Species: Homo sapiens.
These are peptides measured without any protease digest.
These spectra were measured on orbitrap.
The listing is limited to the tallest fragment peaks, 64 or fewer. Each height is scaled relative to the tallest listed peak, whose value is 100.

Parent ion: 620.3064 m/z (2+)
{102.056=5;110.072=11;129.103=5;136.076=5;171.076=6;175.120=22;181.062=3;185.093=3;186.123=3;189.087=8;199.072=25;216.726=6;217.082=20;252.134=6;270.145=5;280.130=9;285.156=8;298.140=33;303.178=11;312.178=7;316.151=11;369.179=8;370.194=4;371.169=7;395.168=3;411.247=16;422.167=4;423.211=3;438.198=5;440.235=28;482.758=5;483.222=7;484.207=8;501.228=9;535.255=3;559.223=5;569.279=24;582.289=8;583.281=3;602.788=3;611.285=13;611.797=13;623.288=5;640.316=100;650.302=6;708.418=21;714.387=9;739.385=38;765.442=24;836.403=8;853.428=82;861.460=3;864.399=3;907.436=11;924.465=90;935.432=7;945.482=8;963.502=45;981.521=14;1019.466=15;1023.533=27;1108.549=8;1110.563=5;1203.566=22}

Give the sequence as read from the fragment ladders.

Neutral precursor mass: 1238.598 Da, from m/z 620.3064 at charge 2+.

The y series goes from the C-terminus, and its starting value is water plus a proton (19.018):
y1 175.120: +156.102 = R
y2 303.178: +128.058 = Q
y3 440.235: +137.057 = H
y4 569.279: +129.044 = E
y5 640.316: +71.037 = A
y6 739.385: +99.069 = V
y7 853.428: +114.043 = N
y8 924.465: +71.037 = A
y9 1023.533: +99.068 = V
y10 1110.563: +87.030 = S
Last y ion to whole peptide (MH+): 129.04 = E

Series: b; read from: N-terminus; start: a proton (1.007):
b2 217.082: +216.075 = perhaps C + L/I, or D + T, or E + S (order unknown)
b3 316.151: +99.069 = V
b5 501.228: +185.077 = perhaps A + N, or G + Q (order unknown)

It matches ESVANVAEHQR, which is 1238.600 Da by calculation.

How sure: 0.99
Peaks accounted for: 102.056 = a(1), 110.072 = H immonium, 175.120 = y(1), 189.087 = a(2), 199.072 = b(2)-H2O, 217.082 = b(2), 285.156 = VAN internal, 298.140 = b(3)-H2O, 303.178 = y(2), 316.151 = b(3), 369.179 = b(4)-H2O, 370.194 = y(6)++, 395.168 = EHQ internal, 423.211 = y(3)-NH3, 440.235 = y(3), 483.222 = b(5)-H2O, 484.207 = b(5)-NH3, 501.228 = b(5), 569.279 = y(4), 582.289 = b(6)-H2O, 611.797 = precursor-NH3++, 623.288 = y(5)-NH3, 640.316 = y(5), 739.385 = y(6), 836.403 = y(7)-NH3, 853.428 = y(7), 907.436 = y(8)-NH3, 924.465 = y(8), 1023.533 = y(9), 1110.563 = y(10)